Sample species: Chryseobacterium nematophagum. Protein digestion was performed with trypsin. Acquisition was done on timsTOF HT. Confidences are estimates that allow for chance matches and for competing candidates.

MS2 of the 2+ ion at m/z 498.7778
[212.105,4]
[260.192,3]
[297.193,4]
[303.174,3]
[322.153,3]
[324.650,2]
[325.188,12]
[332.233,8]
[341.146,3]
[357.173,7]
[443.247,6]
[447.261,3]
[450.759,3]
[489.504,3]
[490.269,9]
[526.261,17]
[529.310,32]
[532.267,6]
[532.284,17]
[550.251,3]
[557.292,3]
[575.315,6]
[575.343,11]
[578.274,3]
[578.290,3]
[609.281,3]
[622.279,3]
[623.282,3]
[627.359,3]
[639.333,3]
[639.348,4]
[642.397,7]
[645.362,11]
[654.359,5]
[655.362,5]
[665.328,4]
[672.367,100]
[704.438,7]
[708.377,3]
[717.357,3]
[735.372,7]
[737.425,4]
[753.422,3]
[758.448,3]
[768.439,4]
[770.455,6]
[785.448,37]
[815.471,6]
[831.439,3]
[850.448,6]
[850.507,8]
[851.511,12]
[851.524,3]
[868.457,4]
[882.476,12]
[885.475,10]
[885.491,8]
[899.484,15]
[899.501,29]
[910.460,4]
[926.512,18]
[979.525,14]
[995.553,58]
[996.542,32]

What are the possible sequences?
PNLPQDGKK (99%)

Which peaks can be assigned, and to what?
y(6): 672.367
y(7): 785.448
y(8): 899.501
b(5)-18: 532.284
PQDGK internal: 526.261
y(8)-17: 882.476
b(3): 325.188
p-17^2+: 490.269
y(3): 332.233
y(5): 575.315
b(8): 850.448
y(6)-18: 654.359
b(6): 665.328
b(2): 212.105
a(3): 297.193
y(7)-17: 768.439
y(4): 447.261
PQD internal: 341.146

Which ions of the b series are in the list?
b2, b3, b6 and b8.

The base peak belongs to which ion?
It is y(6) at m/z 672.367: the last 6 residues (PQDGKK), charge 1+.